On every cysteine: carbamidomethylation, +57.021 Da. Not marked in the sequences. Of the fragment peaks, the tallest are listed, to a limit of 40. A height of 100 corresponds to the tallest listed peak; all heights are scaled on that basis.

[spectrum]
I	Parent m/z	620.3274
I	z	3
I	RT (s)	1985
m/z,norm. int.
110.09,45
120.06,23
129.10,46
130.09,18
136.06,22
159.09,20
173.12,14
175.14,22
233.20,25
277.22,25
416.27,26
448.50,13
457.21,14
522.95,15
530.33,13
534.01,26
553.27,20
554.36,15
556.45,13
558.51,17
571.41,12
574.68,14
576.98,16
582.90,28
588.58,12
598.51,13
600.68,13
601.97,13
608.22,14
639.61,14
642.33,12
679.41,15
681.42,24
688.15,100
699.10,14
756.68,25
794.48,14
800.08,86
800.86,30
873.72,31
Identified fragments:
y1	175.14
y4	416.27
y5	553.27
y5(2+)	277.22
y7	681.42
y8	794.48
y9(2+)	448.50
y12(2+)	639.61
y13(2+)	688.15
y14(2+)	756.68
y15(2+)	800.08
y16(2+)	873.72
y16(3+)	582.90
a2	233.20
Imm-H	110.09
Imm-F	120.06
Top hit: LFSHPREPTLGAHGPSR
Conf.: very high, 99%
PTMs: none
Chemical formula: C82H127N27O23
Precursor mass error: +0.3 ppm
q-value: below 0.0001
Precursor neutral mass: 1857.960 Da

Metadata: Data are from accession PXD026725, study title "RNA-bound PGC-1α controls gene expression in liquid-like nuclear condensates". This sample is of Mus musculus origin. The study asks how the C-terminal domain of the transcriptional coactivator PGC-1α binds RNA and assembles protein complexes in muscle cells. Recombinant His-tagged PGC-1α CTD was used to pull down interacting proteins from C2C12 myotube nuclear extracts, with or without RNase treatment, against no-bait controls; TMT proteomics was also performed. Proteolytic enzyme: trypsin. Fragment masses are of low resolution, good to about 0.5 m/z.